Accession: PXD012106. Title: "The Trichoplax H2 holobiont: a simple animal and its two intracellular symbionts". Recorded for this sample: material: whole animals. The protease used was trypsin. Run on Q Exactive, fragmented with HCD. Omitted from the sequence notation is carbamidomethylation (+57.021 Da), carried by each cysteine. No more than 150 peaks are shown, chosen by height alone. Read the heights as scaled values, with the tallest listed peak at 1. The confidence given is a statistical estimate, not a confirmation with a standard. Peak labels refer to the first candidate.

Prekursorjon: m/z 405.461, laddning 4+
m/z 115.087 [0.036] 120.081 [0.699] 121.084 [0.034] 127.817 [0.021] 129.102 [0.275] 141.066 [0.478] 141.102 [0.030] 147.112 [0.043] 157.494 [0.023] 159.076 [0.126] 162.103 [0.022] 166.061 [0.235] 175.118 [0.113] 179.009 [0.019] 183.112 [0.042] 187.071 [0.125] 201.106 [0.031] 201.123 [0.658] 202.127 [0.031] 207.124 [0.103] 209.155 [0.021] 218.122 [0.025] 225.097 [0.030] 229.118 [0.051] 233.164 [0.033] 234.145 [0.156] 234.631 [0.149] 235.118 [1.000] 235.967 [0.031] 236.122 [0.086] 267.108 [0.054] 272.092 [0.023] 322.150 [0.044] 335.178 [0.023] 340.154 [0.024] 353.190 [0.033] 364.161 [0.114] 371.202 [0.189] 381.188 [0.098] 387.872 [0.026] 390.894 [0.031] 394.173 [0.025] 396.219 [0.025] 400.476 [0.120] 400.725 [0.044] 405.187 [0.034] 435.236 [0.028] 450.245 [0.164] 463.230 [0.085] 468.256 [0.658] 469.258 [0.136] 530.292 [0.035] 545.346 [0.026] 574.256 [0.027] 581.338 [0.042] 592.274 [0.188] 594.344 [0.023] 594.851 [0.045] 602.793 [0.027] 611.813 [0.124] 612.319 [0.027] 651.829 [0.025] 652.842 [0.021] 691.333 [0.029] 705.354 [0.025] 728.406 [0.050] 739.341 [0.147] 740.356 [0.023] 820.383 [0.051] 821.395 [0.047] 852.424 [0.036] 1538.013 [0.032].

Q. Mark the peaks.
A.
y1 +K	147.11
y2 +S	234.15
y3 +H	371.20
y4 +P	468.26
y4 2+	234.63
y5 +L	581.34
y6 +F	728.41
y10 2+	611.81
b2 +AD	187.07
y1-H2O	129.10
y3-H2O	353.19
y4-H2O	450.25
y11-NH3 2+	651.83
a2	159.08
int(PHS)	322.15
int(PHE)	364.16
int(LPHS)	435.24
int(DLPH)	463.23
int(PHEVE)	592.27
int(PHEVEF)	739.34
imm. F	120.08
imm. F iso1	121.08
y4 iso1	469.26
y10 2+ iso1	612.32

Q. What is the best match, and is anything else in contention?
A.
* ADLPHEVEFLPHSK (99%)